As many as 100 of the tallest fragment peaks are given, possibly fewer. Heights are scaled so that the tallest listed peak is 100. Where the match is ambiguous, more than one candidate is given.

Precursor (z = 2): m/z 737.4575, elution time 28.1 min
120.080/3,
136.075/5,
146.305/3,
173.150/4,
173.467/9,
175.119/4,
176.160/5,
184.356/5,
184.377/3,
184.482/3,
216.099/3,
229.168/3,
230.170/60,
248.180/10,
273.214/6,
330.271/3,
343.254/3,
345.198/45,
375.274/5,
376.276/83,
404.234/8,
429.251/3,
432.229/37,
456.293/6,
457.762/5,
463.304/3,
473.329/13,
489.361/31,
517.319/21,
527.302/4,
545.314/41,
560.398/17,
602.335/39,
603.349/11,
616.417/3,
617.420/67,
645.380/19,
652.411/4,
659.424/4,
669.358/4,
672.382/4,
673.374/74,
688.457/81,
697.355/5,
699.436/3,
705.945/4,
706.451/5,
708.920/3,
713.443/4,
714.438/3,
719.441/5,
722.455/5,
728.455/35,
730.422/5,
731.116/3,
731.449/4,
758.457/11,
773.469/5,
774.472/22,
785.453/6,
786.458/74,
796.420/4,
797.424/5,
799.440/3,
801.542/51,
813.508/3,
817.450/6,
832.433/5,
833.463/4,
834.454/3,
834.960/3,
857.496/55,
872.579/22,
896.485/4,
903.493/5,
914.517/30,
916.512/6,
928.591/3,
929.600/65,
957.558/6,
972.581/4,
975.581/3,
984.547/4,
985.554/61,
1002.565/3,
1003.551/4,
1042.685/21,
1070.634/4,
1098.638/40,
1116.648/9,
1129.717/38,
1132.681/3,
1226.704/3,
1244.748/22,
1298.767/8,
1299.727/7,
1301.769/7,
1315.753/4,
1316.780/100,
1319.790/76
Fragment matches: 376.276 y1 +K[TMT6plex] | 489.361 y2 +I | 560.398 y3 +A | 617.420 y4 +G | 688.457 y5 +A | 801.542 y6 +L | 872.579 y7 +A | 929.600 y8 +G | 1042.685 y9 +L | 1129.717 y10 +S | 345.198 b1 +[TMT6plex]-D | 432.229 b2 +S | 545.314 b3 +L | 602.335 b4 +G | 673.374 b5 +A | 786.458 b6 +L | 857.496 b7 +A | 914.517 b8 +G | 985.554 b9 +A | 1098.638 b10 +I | 527.302 b3-H2O | 404.234 a2 | 517.319 a3 | 645.380 a5 | 957.558 a9 | 728.455 prec-H2O 2+ | 230.170 cleaved tag
Top hit: [TMT6plex]-DSLGALAGAIK[TMT6plex] (99%)
Modifications: a TMT 6/10/11-plex tag on the N-terminus and a TMT 6/10/11-plex tag on K11
Molecular formula: C60[13C]8H118N14[15N]2O19
Taxon: Chlamydomonas reinhardtii
Precursor neutral mass: 1472.900 Da

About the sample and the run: Biological source: Chlamydomonas reinhardtii. Experimental condition: material: extracellular vesicles from culture medium. For digestion, trypsin was used. For these measurements the instrument was Orbitrap Fusion and fragmentation was done by HCD.